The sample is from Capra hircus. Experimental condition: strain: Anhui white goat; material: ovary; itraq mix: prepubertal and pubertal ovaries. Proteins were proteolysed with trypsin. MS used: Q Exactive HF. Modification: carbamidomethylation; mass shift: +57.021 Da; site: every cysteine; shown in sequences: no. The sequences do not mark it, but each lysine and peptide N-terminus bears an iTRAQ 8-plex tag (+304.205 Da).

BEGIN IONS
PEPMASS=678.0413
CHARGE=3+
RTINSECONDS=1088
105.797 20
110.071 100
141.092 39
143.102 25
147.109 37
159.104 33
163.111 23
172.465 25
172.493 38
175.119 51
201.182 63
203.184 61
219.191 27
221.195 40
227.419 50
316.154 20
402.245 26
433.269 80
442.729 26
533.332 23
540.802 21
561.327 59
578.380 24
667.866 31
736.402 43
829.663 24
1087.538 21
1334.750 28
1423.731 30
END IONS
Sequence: QQHGEANKENIR
Probability: 99%
Mods: only the fixed ones; Mass error: -2.5 ppm; Cleavages seen: 6 of 11; Residues the ladder does not order: G4-E5, A6-E9, N10-I11
Annotated peaks:
110.071: immonium H
175.119: y1
402.245: y3
433.269: b1
442.729: b5²⁺
533.332: a2
561.327: b2
667.866: y9²⁺
736.402: y10²⁺
1334.750: y9